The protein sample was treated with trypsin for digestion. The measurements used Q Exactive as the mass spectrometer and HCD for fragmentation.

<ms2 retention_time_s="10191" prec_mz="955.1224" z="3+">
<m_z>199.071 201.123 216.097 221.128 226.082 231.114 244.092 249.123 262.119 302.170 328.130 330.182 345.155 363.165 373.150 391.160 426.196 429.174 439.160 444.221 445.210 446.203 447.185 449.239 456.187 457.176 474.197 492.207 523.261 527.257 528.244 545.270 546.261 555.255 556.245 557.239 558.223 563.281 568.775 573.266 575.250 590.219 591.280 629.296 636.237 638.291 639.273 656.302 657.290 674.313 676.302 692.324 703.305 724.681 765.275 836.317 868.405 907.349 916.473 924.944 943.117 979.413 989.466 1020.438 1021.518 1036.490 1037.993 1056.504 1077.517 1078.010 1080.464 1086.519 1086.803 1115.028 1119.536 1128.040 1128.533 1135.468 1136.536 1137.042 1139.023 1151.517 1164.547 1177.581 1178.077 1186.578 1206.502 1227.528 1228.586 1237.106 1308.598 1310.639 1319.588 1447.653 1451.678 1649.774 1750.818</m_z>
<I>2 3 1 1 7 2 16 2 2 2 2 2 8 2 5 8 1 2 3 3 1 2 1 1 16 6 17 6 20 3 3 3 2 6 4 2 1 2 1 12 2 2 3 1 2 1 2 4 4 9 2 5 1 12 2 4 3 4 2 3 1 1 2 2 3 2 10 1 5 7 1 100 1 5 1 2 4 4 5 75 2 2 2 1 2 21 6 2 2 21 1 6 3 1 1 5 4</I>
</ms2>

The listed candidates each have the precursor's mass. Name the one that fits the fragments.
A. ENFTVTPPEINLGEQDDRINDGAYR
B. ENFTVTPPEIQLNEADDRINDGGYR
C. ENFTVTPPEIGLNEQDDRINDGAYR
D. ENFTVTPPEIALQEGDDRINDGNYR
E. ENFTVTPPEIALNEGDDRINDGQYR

Candidate E: ENFTVTPPEIALNEGDDRINDGQYR. Totals of matched b and y ions: 15 for A, 14 for B, 15 for C, 16 for D and 21 for E.

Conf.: very strong
Labelled peaks:
internal TV: 201.123
a2: 216.097
internal FT-CO: 221.128
b2-H2O: 226.082
internal FT-H2O: 231.114
b2: 244.092
internal FT: 249.123
internal NF: 262.119
internal TVT: 302.170
a3: 363.165
b3-H2O: 373.150
b3: 391.160
internal FTVT: 449.239
b4-H2O: 474.197
b4: 492.207
y4: 523.261
a5: 563.281
y9 2+: 568.775
b5-H2O: 573.266
b5: 591.280
y5: 638.291
b6-H2O: 674.313
b6: 692.324
y15 2+: 868.405
y16 2+: 924.944
y17 2+: 989.466
y8: 1021.518
y18 2+: 1037.993
b19 2+: 1056.504
y19-H2O 2+: 1077.517
y19-NH3 2+: 1078.010
y19 2+: 1086.519
y20-H2O 2+: 1128.040
y20-NH3 2+: 1128.533
y9: 1136.536
y20 2+: 1137.042
y21-H2O 2+: 1177.581
y21-H2O 2+ isotope: 1178.077
y21 2+: 1186.578
y22-NH3 2+: 1228.586
y22 2+: 1237.106
y11: 1308.598
y23 2+: 1310.639